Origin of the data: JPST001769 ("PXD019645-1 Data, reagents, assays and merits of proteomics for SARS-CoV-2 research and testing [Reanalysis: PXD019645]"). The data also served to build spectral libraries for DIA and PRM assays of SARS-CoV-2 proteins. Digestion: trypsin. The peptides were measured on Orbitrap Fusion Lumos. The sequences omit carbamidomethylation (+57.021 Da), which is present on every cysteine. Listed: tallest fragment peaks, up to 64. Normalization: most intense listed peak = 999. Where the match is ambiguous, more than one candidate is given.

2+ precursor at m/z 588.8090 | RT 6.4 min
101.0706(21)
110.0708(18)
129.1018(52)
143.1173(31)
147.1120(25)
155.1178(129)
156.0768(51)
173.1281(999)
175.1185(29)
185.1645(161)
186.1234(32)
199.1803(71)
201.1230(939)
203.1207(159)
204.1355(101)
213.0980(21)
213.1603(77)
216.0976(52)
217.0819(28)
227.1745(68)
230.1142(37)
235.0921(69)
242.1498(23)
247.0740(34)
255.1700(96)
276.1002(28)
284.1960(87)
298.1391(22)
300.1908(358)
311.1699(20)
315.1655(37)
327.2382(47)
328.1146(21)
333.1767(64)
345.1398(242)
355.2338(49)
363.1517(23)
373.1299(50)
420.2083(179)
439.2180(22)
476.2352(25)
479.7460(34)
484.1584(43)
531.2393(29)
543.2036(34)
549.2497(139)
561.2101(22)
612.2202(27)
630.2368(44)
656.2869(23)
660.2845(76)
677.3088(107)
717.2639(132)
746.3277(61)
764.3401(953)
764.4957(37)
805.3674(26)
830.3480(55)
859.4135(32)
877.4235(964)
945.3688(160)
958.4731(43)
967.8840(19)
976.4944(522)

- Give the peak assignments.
  147.1120 y1+ +K | 204.1355 y2+ +G | 333.1767 y3+ +E | 420.2083 y4+ +S | 549.2497 y5+ +E | 677.3088 y6+ +Q | 764.3401 y7+ +S | 877.4235 y8+ +L | 439.2180 y8++ | 976.4944 y9+ +V | 201.1230 b2+ +SL | 300.1908 b3+ +V | 129.1018 y1-H2O+ | 186.1234 y2-H2O+ | 315.1655 y3-H2O+ | 531.2393 y5-H2O+ | 660.2845 y6-NH3+ | 746.3277 y7-H2O+ | 859.4135 y8-H2O+ | 958.4731 y9-H2O+ | 479.7460 y9-H2O++ | 173.1281 a2+ | 185.1645 int LV-CO | 213.1603 int LV | 216.0976 int SQ | 217.0819 int ES | 345.1398 int SQE | 101.0706 Imm-Q

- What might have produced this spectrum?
  SLVLSQESEGK
ID confidence: very high, 99%

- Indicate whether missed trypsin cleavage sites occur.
  It has none.